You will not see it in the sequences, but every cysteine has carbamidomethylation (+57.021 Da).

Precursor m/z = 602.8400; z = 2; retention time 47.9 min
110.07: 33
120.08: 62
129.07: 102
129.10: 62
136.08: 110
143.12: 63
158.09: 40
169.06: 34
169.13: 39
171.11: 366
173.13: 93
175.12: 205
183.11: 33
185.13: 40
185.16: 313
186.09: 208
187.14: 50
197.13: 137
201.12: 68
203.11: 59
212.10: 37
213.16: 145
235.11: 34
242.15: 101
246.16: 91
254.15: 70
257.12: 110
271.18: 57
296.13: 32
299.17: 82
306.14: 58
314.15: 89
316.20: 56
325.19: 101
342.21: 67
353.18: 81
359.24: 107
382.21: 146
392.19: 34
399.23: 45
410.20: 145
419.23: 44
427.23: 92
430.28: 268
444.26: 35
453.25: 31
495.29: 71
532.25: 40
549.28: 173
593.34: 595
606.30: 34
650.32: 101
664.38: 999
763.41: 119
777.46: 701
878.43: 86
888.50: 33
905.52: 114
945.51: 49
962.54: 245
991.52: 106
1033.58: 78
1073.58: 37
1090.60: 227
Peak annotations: 175.12 y1+; 246.16 y2+; 359.24 y3+; 430.28 y4+; 593.34 y5+; 664.38 y6+; 777.46 y7+; 905.52 y8+; 962.54 y9+; 1033.58 y10+; 1090.60 y11+; 171.11 b2+; 242.15 b3+; 299.17 b4+; 427.23 b5+; 158.09 y1-NH3+; 342.21 y3-NH3+; 945.51 y9-NH3+; 1073.58 y11-NH3+; 410.20 b5-NH3+; 143.12 a2+; 271.18 a4+; 399.23 a5+; 129.07 GA internal; 185.13 LA internal; 186.09 GQ internal; 235.11 AY internal; 257.12 AGQ internal; 306.14 AYA internal; 314.15 GAGQ internal; 419.23 LAYA internal; 136.08 immonium Y
First choice: IGAGQLAYALAR isolated at M+1
Posterior probability: 90%
PTMs: none
Calculated mass: 1202.6772 Da
Explained intensity: 69%
Bonds covered: 11 of 11
From protein: Pyrroline-5-carboxylate reductase 2 (PYCR2, Q96C36)
Taxon: Homo sapiens
Precursor neutral mass: 1203.665 Da (M+1 peak)

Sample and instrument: The sample material stems from Homo sapiens. The fragments were produced by HCD.